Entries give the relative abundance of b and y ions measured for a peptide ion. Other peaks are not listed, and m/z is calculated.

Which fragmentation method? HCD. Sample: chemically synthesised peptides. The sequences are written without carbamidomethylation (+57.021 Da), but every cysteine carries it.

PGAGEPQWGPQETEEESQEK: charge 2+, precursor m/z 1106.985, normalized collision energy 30
412.183 / 100 [b_5]
1390.597 / 51 [y_12]
226.119 / 48 [b_3]
823.373 / 31 [b_8]
901.397 / 28 [y_15^2+]
1801.787 / 25 [y_15]
1333.575 / 24 [y_11]
637.294 / 22 [b_7]
1576.676 / 22 [y_13]
491.246 / 21 [y_4]
620.289 / 19 [y_5]
880.395 / 15 [b_9]
283.140 / 14 [b_4]
979.421 / 13 [y_8]
276.155 / 12 [y_2]
1108.464 / 11 [y_9]
749.331 / 11 [y_6]
404.214 / 10 [y_3]
788.842 / 9 [y_13^2+]
878.374 / 9 [y_7]
147.113 / 8 [y_1]
155.081 / 8 [b_2]
1058.459 / 6 [y_19^2+]
509.235 / 5 [b_6]
1236.523 / 5 [y_10]
1335.596 / 4 [b_13]

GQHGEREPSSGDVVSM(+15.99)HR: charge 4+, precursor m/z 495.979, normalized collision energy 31
619.263 / 100 [b_12^2+]
546.245 / 59 [y_4]
668.797 / 41 [b_13^2+]
599.276 / 26 [y_16^3+]
645.314 / 14 [y_5]
273.626 / 14 [y_4^2+]
323.160 / 13 [y_5^2+]
459.213 / 8 [y_3]
312.178 / 8 [y_2]
175.119 / 7 [y_1]
553.590 / 6 [y_15^3+]
372.695 / 6 [y_6^2+]
561.750 / 6 [b_11^2+]
594.277 / 5 [y_11^2+]
186.087 / 5 [b_2]
1237.519 / 5 [b_12]
489.723 / 3 [b_9^2+]
718.332 / 2 [b_14^2+]
397.681 / 2 [b_7^2+]
479.224 / 2 [b_14^3+]
545.751 / 2 [y_10^2+]
533.239 / 2 [b_10^2+]
744.382 / 2 [y_6]
446.201 / 1 [b_13^3+]
446.207 / 1 [b_8^2+]
413.178 / 1 [b_12^3+]
156.593 / 1 [y_2^2+]

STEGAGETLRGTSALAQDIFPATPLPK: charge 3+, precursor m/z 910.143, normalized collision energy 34
723.440 / 100 [y_7]
244.166 / 96 [y_2]
454.302 / 72 [y_4]
870.508 / 56 [y_8]
1098.619 / 23 [y_10]
1318.623 / 18 [b_14]
362.224 / 18 [y_7^2+]
555.350 / 17 [y_5]
1431.707 / 16 [b_15]
189.087 / 15 [b_2]
983.592 / 14 [y_9]
1502.745 / 12 [b_16]
147.113 / 11 [y_1]
1226.678 / 10 [y_11]
873.419 / 10 [b_18^2+]
626.387 / 8 [y_6]
1002.485 / 7 [b_10]
1297.715 / 7 [y_12]
1247.586 / 7 [b_13]
1160.554 / 7 [b_12]
375.151 / 6 [b_4]
446.188 / 6 [b_5]
1745.830 / 6 [b_18]
659.815 / 5 [b_14^2+]
1003.495 / 4 [b_20^2+]
1206.150 / 4 [y_24^2+]
1059.506 / 4 [b_11]
1142.121 / 4 [y_22^2+]
624.297 / 3 [b_13^2+]
357.250 / 3 [y_3]
632.252 / 2 [b_7]
716.357 / 2 [b_15^2+]
318.130 / 2 [b_3]
435.758 / 2 [y_8^2+]
530.257 / 2 [b_11^2+]

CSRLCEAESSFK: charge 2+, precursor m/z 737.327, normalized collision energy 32
147.113 / 100 [y_1]
1180.472 / 96 [b_10]
1006.408 / 92 [b_8]
294.181 / 80 [y_2]
1327.541 / 48 [b_11]
468.245 / 45 [y_4]
381.213 / 44 [y_3]
806.328 / 27 [b_6]
1093.440 / 24 [b_9]
439.186 / 17 [b_7^2+]
877.365 / 16 [b_7]

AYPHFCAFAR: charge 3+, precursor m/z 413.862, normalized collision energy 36
771.361 / 100 [y_6]
624.292 / 49 [y_5]
454.713 / 30 [y_7^2+]
175.119 / 28 [y_1]
464.262 / 15 [y_4]
908.420 / 13 [y_7]
393.224 / 9 [y_3]
246.156 / 7 [y_2]
503.240 / 2 [y_8^2+]

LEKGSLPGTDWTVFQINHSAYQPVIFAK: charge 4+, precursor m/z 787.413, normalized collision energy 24
881.967 / 100 [y_15^2+]
674.424 / 77 [y_6]
931.502 / 59 [y_16^2+]
982.025 / 58 [y_17^2+]
628.366 / 51 [b_6]
840.429 / 23 [y_22^3+]
808.433 / 23 [y_14^2+]
998.515 / 22 [b_10]
883.488 / 19 [b_9]
643.325 / 17 [b_12^2+]
337.715 / 17 [y_6^2+]
1075.065 / 16 [y_18^2+]
1091.550 / 15 [b_20^2+]
592.801 / 15 [b_11^2+]
744.404 / 14 [y_13^2+]
687.862 / 13 [y_12^2+]
499.761 / 12 [b_10^2+]
782.441 / 11 [b_8]
365.218 / 10 [y_3]
692.859 / 10 [b_13^2+]
717.046 / 10 [y_18^3+]
515.282 / 9 [b_5]
802.482 / 9 [y_7]
243.134 / 8 [b_2]
1132.579 / 7 [y_19^2+]
965.545 / 7 [y_8]
1173.082 / 6 [b_21^2+]
478.302 / 6 [y_4]
442.248 / 5 [b_9^2+]
630.840 / 5 [y_11^2+]
1285.637 / 5 [b_23^2+]
1285.642 / 5 [b_12]
428.250 / 5 [b_4]
147.113 / 4 [y_1]
766.393 / 4 [b_14^2+]
621.337 / 4 [y_16^3+]
830.422 / 4 [b_15^2+]
483.276 / 4 [y_8^2+]
1237.111 / 4 [b_22^2+]
1036.583 / 4 [y_9]
588.314 / 4 [y_15^3+]
755.388 / 4 [y_19^3+]
1184.595 / 4 [b_11]
1123.615 / 4 [y_10]
704.357 / 4 [b_19^3+]
1000.847 / 4 [b_27^3+]
728.036 / 3 [b_20^3+]
218.150 / 3 [y_2]
857.427 / 3 [b_23^3+]
371.229 / 3 [b_3]
1260.674 / 3 [y_11]
1384.711 / 3 [b_13]
655.019 / 3 [y_17^3+]
577.371 / 2 [y_5]
1211.613 / 2 [y_21^2+]
968.840 / 2 [y_26^3+]
391.724 / 2 [b_8^2+]
258.145 / 1 [b_5^2+]
363.213 / 1 [b_7^2+]

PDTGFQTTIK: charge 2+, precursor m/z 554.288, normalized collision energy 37
213.087 / 100 [b_2]
895.488 / 66 [y_8]
1010.515 / 59 [y_9]
147.113 / 46 [y_1]
794.441 / 40 [y_7]
462.292 / 40 [y_4]
361.245 / 33 [y_3]
260.197 / 19 [y_2]
590.351 / 17 [y_5]
737.419 / 15 [y_6]
314.135 / 15 [b_3]
518.225 / 12 [b_5]
371.156 / 10 [b_4]
646.283 / 8 [b_6]